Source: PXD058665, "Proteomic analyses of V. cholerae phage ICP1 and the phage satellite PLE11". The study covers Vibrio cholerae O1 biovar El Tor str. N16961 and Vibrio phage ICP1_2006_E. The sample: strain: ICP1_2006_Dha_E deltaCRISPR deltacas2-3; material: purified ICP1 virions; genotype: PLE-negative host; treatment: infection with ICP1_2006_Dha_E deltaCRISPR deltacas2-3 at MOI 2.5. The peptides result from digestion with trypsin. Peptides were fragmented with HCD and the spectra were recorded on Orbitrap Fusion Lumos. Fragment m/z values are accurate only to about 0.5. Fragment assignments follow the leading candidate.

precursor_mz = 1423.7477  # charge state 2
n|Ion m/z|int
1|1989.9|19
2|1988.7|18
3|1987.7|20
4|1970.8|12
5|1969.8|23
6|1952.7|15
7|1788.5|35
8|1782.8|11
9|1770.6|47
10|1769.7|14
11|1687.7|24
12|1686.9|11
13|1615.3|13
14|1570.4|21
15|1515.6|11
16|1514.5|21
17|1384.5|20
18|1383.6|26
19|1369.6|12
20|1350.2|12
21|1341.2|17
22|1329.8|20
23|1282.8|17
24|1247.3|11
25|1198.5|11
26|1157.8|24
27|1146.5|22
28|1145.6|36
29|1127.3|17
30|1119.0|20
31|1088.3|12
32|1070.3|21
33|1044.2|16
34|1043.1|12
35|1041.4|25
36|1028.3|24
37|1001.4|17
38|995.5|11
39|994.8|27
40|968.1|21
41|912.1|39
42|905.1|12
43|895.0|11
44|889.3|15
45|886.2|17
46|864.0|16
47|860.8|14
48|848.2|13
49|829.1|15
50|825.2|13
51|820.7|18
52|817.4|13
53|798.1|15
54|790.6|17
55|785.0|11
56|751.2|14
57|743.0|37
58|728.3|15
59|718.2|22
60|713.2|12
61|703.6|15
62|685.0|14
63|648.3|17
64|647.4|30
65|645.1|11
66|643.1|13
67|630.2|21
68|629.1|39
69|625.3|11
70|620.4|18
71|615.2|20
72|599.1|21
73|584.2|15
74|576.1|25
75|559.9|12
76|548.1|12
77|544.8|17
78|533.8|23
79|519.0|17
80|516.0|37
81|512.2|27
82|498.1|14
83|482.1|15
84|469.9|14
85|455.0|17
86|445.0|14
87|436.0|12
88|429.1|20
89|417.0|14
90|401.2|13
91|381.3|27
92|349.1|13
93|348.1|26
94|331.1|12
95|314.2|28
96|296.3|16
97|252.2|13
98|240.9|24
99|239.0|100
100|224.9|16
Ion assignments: [(576.1, "y6"), (718.2, "y8"), (817.4, "y9"), (1001.4, "y11"), (1088.3, "y12"), (1145.6, "y13"), (1282.8, "y14"), (1383.6, "y15"), (1514.5, "y16"), (1686.9, "y18"), (1044.2, "y22++"), (548.1, "b5"), (401.2, "y4-NH3"), (314.2, "b3-H2O"), (629.1, "b6-H2O"), (1041.4, "b10-H2O"), (647.4, "y7 or b6"), (630.2, "b6-H2O isotope"), (1146.5, "y13 isotope"), (1384.5, "y15 isotope"), (1515.6, "y16 isotope")]
Leading candidate: LSMESVLVTVTATMTHGSALVAAGTEAAK
Posterior probability: 0.99
Modified residues: none; Chemical formula: C121H208N32O42S2; Calculated mass: 2845.4565 Da; Error: +8.5 ppm; Share of listed intensity explained: 23%; Backbone bonds with an ion: 12 of 28; Protein: Uncharacterized protein ORF123 (ORF123, F1D1E6); Stretches of unproven order: L1-S5, V6-L7, V8-T11, A12-T13, A19-L20, G24-K29